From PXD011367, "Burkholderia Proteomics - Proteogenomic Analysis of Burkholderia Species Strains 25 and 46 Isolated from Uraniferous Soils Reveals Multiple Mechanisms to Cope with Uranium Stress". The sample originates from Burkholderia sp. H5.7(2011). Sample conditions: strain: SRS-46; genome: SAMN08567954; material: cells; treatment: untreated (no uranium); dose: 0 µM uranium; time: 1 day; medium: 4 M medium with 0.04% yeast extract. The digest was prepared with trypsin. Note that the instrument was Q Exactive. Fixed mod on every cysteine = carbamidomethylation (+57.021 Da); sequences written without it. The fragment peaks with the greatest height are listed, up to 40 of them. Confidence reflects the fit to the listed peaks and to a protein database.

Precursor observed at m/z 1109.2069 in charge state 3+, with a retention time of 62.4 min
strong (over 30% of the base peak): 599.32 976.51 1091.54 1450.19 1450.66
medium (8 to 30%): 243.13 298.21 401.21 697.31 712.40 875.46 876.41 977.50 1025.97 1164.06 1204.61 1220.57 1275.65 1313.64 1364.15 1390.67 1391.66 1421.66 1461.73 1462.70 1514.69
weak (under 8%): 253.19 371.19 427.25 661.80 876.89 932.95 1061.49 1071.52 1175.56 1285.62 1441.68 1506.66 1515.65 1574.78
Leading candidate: LALEGDTGELGEVAIMNLADALDTYIPTPER plus a calcium ion in place of two protons (+37.947 Da), site not determined, 90%
Measured neutral mass: 3324.599 Da
Fragment ions: int. LE at 243.13, b3 at 298.21, int. ALEG at 371.19, y3 at 401.21, b4 at 427.25, b6 at 599.32, y6 at 712.40, y7 at 875.46, y8 at 976.51, y9 at 1091.54, y21^2 at 1164.06, y10 at 1204.61, y22^2 at 1220.57, y11 at 1275.65, y24^2 at 1313.64, y25^2 at 1364.15, y12 at 1390.67, y26^2 at 1421.66, y27-NH3^2 at 1441.68, y27^2 at 1450.19, y13 at 1461.73, y28^2 at 1514.69, y14 at 1574.78